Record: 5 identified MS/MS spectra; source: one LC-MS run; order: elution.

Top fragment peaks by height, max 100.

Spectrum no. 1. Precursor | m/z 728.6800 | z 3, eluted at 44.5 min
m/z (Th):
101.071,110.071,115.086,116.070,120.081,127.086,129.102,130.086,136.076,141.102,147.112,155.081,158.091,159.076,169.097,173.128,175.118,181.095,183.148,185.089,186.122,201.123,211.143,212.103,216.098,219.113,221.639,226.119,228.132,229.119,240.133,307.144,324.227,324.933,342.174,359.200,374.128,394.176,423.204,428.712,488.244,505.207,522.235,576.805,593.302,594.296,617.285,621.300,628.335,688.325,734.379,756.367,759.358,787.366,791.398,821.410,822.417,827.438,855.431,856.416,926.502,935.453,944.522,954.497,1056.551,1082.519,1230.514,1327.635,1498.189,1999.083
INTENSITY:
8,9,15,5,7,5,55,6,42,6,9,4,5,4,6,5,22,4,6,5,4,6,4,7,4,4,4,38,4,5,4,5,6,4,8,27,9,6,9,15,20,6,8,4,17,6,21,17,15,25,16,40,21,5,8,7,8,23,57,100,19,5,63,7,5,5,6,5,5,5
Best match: VRSSYYVVSGN(deam)DPAAEEPSR (0.98)
Modified residues: deamidation on N11
Formula: C93H142N26O35
Backbone bonds with an ion: 11 of 19
Neutral mass: 2183.018 Da
Residues the ladder does not order: V1-Y5, S9-D12, P18-S19
Fragment annotation: b2-NH3++ 120.081, imm(Y) 136.076, int(PA-CO) 141.102, y1-NH3 158.091, int(PA) 169.097, y1 175.118, int(PS) 185.089, int(PAA) 240.133, y3-NH3 342.174, y3 359.200, y8++ 428.712, y4 488.244, b5 593.302, y5 617.285, y6 688.325, b6 756.367, y7 759.358, y15-H2O++ 787.366, a7 827.438, b7 855.431, y8 856.416, a8 926.502, b8 954.497, y12 1230.514

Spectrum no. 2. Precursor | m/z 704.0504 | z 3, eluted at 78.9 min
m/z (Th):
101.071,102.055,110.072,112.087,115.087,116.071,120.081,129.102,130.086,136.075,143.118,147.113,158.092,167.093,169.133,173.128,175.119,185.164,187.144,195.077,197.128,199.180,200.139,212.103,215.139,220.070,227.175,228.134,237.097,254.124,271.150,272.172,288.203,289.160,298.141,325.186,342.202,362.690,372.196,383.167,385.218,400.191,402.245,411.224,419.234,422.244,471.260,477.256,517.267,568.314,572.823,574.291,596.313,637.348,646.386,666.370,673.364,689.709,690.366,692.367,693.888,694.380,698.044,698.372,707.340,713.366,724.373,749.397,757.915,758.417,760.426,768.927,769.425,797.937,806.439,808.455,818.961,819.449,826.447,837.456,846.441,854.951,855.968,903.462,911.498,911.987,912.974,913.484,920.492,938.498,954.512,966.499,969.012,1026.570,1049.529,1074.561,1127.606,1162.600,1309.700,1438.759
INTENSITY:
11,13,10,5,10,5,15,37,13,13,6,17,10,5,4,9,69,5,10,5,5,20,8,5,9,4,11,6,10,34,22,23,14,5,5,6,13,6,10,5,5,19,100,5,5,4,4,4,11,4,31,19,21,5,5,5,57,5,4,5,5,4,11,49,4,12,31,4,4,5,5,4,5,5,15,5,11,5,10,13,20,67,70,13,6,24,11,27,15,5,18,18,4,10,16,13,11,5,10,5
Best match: NREPVQLETLSIRGN(deam)NIR (0.99)
Modified residues: deamidation on N15
Formula: C88H152N30O30
Backbone bonds with an ion: 12 of 17
Neutral mass: 2109.129 Da
Residues the ladder does not order: N1-R2, P4-V5, T9-S11, I12-R13
Fragment annotation: imm(Q) 101.071, imm(E) 102.055, imm(R-NH3) 112.087, y1-NH3 158.092, int(PV-CO) 169.133, y1 175.119, int(TL-CO) 187.144, int(PV) 197.128, int(VQ-CO) 200.139, int(TL) 215.139, int(VQ) 228.134, b2-NH3 254.124, b2 271.150, y2 288.203, int(PVQ) 325.186, b6++ 362.690, a3 372.196, b3-NH3 383.167, y3-NH3 385.218, b3 400.191, y3 402.245, b7++ 419.234, y7++ 422.244, y4 517.267, y10++ 572.823, y5 574.291, b5 596.313, y11++ 637.348, y12++ 693.888, prec-H2O+++ 698.044, prec-NH3+++ 698.372, b6-NH3 707.340, y6-NH3 713.366, b6 724.373, y13-NH3++ 749.397, y13++ 757.915, y13++ M+1 758.417, b13++ 768.927, b13++ M+1 769.425, b7-H2O 819.449, y7-NH3 826.447, b7 837.456, b15-NH3++ 846.441, b15++ 854.951, y15++ 855.968, b16-NH3++ 903.462, y16-H2O++ 911.498, y8-NH3 913.484, y16++ 920.492, a8 938.498, b8 966.499, y9-NH3 1026.570, b9-H2O 1049.529, y10-NH3 1127.606

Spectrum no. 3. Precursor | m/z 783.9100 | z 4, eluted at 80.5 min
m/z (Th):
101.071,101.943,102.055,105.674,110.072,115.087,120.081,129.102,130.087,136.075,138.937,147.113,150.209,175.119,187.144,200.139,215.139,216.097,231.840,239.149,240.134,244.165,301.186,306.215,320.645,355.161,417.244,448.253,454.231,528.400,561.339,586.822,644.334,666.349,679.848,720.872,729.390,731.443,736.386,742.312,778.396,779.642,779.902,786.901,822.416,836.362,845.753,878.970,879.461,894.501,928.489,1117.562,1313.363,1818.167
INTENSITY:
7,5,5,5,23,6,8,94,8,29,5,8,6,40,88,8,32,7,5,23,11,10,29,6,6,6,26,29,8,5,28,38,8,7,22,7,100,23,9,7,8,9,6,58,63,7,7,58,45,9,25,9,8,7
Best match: QKDVKDGKYSQVLAN(deam)GLDNKLREDLER (0.90)
Modified residues: deamidation on N15
Formula: C133H222N40O47
Backbone bonds with an ion: 10 of 26
Neutral mass: 3131.611 Da
Residues the ladder does not order: Q1-K8, Y9-Q11, G16-L17, N19-D24, L25-E26
Fragment annotation: a1 101.071, imm(E) 102.055, b2-H2O++ 120.081, imm(Y) 136.075, y1 175.119, int(SQ) 216.097, b2-H2O 239.149, b2-NH3 240.134, b3-NH3 355.161, y3 417.244, b4-NH3 454.231, y9++ 586.822, y10++ 644.334, b12-H2O++ 679.848, y12-NH3++ 720.872, y12++ 729.390, b13-H2O++ 736.386, y13-NH3++ 778.396, prec-NH3++++ 779.642, y13++ 786.901, y14++ 822.416, y15++ 878.970, y16++ 928.489, y19++ 1117.562

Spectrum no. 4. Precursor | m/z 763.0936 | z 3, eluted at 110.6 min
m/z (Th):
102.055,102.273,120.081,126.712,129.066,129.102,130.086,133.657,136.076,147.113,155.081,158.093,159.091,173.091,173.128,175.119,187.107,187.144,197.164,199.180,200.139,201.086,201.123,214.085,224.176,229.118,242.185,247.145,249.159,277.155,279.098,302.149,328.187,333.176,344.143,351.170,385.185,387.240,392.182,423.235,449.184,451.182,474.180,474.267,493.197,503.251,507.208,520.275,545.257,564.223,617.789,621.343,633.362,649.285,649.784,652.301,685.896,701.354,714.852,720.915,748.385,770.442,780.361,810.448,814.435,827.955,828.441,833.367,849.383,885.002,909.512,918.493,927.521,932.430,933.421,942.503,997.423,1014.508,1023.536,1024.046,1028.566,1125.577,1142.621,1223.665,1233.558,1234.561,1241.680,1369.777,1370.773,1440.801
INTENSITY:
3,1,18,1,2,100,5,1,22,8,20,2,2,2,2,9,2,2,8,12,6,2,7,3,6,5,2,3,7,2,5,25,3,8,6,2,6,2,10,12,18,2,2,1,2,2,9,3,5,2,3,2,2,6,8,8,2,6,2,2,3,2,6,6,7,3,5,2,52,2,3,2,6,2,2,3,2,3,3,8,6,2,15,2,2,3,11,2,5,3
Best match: KLYDIDVAKVNTLIRPDGEK (0.99)
Modified residues: none
Formula: C102H171N27O32
Backbone bonds with an ion: 15 of 19
Neutral mass: 2286.259 Da
Residues the ladder does not order: K1-L2, Y3-D4, P16-D17, G18-E19
Fragment annotation: imm(E) 102.055, y1-H2O 129.102, y1-NH3 130.086, imm(Y) 136.076, y1 147.113, b2-H2O 224.176, b2 242.185, int(IDV) 328.187, y3 333.176, int(DID) 344.143, b3-H2O 387.240, int(LYD) 392.182, b4-NH3 503.251, int(YDID) 507.208, b4 520.275, y5 545.257, y11++ 621.343, b5 633.362, y6 701.354, y13++ 720.915, b6 748.385, y14++ 770.442, y7 814.435, y15++ 827.955, y8-H2O 909.512, b8 918.493, y8 927.521, y18++ 1023.536, y9 1028.566, y10-NH3 1125.577, y10 1142.621, y11-H2O 1223.665, y11 1241.680, y12 1369.777, y13 1440.801

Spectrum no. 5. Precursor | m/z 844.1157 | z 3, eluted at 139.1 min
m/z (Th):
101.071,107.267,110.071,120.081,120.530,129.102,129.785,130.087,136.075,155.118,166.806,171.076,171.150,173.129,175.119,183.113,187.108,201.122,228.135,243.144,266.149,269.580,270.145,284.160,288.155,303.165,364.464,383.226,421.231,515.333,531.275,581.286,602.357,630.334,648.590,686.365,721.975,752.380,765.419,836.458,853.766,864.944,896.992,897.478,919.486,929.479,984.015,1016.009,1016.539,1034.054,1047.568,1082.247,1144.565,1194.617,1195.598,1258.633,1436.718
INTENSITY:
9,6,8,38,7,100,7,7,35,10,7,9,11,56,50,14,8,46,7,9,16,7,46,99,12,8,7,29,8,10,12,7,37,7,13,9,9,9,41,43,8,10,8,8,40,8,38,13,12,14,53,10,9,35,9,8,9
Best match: ISTVVSSKEVNKFQM(ox)AYSNLLR (0.90)
Modified residues: oxidation on M15
Formula: C111H184N30O35S
Backbone bonds with an ion: 9 of 21
Neutral mass: 2529.325 Da
Residues the ladder does not order: I1-S2, T3-V5, S6-K8, E9-K12, F13-M15, N19-L21
Fragment annotation: imm(Q) 101.071, imm(F) 120.081, imm(Y) 136.075, a2 173.129, y1 175.119, b2-H2O 183.113, int(VS) 187.108, b2 201.122, int(NL) 228.135, int(NK) 243.144, int(STV-H2O) 270.145, b3-H2O 284.160, int(STV) 288.155, int(SSK) 303.165, b4-H2O 383.226, y4 515.333, y5 602.357, y6 765.419, y7 836.458, y14++ 864.944, y17-CH4SO++ 984.015, y17++ 1016.009, y10-CH4SO 1194.617, y10 1258.633

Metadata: Organism(s): Homo sapiens. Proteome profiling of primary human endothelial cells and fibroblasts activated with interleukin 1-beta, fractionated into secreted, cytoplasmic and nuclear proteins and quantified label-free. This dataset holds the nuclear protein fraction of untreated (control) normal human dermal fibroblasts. The sample: material: primary fibroblasts; treatment: untreated control; extract: nuclear protein fraction; method: LC-MS/MS Q Exactive, data-dependent, label-free. Peptides were produced with trypsin as the protease. MS/MS fragmentation: HCD.